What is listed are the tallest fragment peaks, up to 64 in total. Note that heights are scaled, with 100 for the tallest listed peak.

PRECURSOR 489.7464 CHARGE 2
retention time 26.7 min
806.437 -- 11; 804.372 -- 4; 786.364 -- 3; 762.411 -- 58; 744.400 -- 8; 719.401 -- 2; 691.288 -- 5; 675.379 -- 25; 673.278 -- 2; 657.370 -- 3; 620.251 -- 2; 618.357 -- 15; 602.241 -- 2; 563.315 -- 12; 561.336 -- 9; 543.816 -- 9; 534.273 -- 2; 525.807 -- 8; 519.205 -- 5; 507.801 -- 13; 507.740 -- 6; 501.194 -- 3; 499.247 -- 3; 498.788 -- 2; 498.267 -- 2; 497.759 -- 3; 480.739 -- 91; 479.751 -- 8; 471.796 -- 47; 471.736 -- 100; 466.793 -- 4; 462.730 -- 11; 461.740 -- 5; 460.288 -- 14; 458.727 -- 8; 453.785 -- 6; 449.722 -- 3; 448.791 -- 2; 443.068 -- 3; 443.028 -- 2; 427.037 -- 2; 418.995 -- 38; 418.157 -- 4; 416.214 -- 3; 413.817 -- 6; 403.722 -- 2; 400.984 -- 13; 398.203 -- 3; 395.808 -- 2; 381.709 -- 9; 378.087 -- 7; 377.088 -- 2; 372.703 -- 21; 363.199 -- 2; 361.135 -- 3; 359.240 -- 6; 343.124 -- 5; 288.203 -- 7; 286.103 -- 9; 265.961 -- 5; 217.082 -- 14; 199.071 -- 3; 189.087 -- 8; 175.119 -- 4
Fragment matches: 175.119 = y(1) +R | 288.203 = y(2) +L | 359.240 = y(3) +A | 460.288 = y(4) +T | 561.336 = y(5) +T | 618.357 = y(6) +G | 675.379 = y(7) +G | 762.411 = y(8) +S | 381.709 = y(8)(2+) | 217.082 = b(2) +DT | 361.135 = b(4) +SG | 418.157 = b(5) +G | 519.205 = b(6) +T | 620.251 = b(7) +T | 691.288 = b(8) +A | 804.372 = b(9) +L | 657.370 = y(7)-H2O | 744.400 = y(8)-H2O | 372.703 = y(8)-H2O(2+) | 199.071 = b(2)-H2O | 286.103 = b(3)-H2O | 343.124 = b(4)-H2O | 501.194 = b(6)-H2O | 602.241 = b(7)-H2O | 673.278 = b(8)-H2O | 786.364 = b(9)-H2O | 189.087 = a(2) | 480.739 = p-H2O(2+)
Suggested sequence: DTSGGTTALR
Confidence in the match: 0.99
Error: +0.5 ppm; Explained intensity: 49%; Cleavages seen: 8 of 9; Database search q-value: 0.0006; Source protein: DNA damage-binding protein 1 (DDB1, Q16531); Organism: Homo sapiens; Measured neutral mass: 977.478 Da; Residues whose order the peaks leave open: D1-T2

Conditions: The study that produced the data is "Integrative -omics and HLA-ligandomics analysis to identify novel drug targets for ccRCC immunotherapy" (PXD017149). Taxonomy: Homo sapiens. Sample details: material: tumor tissue; clinical group: clear cell renal cell carcinoma; extract: HLA class I peptides (W6/32 immunoprecipitation). There was no protease digestion in this experiment. MS2 spectra: CID, acquired on LTQ Orbitrap.